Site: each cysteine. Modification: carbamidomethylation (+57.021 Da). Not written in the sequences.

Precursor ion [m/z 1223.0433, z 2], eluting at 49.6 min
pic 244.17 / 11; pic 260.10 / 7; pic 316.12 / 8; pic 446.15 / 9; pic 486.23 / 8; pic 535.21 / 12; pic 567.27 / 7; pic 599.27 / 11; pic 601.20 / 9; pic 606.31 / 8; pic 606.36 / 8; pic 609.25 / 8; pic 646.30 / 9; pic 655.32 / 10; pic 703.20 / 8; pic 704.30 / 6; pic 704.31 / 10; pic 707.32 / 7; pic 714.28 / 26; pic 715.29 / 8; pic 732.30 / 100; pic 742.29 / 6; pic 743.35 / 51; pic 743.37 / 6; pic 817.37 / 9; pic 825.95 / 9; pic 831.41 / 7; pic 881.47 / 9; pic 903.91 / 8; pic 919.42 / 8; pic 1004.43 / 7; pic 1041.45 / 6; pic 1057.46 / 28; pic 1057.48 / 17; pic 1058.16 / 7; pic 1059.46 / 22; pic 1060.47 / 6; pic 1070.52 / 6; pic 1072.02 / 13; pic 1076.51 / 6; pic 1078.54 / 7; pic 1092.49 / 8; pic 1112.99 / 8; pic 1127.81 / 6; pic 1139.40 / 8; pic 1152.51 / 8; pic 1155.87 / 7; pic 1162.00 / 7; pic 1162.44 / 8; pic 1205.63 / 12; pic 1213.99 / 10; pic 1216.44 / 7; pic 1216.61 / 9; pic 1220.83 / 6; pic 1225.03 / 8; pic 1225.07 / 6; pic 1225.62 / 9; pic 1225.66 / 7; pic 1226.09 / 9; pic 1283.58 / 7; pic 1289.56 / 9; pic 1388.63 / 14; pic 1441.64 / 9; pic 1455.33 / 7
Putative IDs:
1. SCDGAAGLPEVPAESSSSPPGSEVAS, possible, 60%
2. something unlisted, possible, 40%
Observed mass: 2444.072 Da
Fragment matches:
ion	m/z
y7+	646.30
y8+	743.35
y15+	1388.63
b8+	732.30
b11+	1057.46
b15+	1441.64
b7-H2O+	601.20
b8-H2O+	714.28
a8+	704.30
int. PPGSEV	567.27

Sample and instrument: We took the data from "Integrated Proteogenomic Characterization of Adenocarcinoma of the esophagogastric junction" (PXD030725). The sample was obtained from Homo sapiens. Sample details: material: esophagogastric junction tissue. Digestion was done with trypsin. Spectra from autoflex.